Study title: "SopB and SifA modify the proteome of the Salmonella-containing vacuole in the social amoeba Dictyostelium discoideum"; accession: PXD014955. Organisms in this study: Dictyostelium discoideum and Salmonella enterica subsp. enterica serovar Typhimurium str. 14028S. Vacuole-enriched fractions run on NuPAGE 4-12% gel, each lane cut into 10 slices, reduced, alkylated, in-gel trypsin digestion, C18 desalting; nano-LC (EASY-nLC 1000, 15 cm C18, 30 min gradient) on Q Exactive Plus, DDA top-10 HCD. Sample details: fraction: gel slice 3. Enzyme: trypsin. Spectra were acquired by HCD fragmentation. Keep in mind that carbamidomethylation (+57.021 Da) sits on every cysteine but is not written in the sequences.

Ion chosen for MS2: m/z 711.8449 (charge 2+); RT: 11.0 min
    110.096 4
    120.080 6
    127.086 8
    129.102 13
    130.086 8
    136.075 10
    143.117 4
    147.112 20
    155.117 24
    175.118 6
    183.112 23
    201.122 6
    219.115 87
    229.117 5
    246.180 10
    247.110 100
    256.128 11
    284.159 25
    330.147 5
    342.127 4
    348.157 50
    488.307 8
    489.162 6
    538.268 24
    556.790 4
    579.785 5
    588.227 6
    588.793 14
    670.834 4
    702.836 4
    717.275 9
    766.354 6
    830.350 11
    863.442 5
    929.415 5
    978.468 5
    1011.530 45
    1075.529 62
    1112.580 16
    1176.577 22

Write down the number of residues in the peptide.
12 residues long.

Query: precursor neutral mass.
The m/z less the proton mass (1.00728), all multiplied by 2, is 1421.675 Da.

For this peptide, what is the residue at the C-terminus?
That is lysine (K).

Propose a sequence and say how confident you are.
M[+15.9949]VTPDEM[+15.9949]VELVK
Probability correct: 99%

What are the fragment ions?
- 129.102: y1-H2O
- 130.086: y1-NH3
- 147.112: y1
- 183.112: b2-CH4SO
- 201.122: internal VT
- 219.115: a2
- 229.117: internal VE
- 246.180: y2
- 247.110: b2
- 284.159: b3-CH4SO
- 330.147: b3-H2O
- 342.127: internal PDE
- 348.157: b3
- 488.307: y4
- 489.162: internal PDEM[+15.9949]
- 538.268: y9(2+)
- 556.790: y10-CH4SO(2+)
- 579.785: y10-H2O(2+)
- 588.227: internal PDEM[+15.9949]V
- 588.793: y10(2+)
- 702.836: precursor-H2O(2+)
- 717.275: internal PDEM[+15.9949]VE
- 863.442: y7
- 978.468: y8
- 1011.530: y9-CH4SO
- 1075.529: y9
- 1112.580: y10-CH4SO
- 1176.577: y10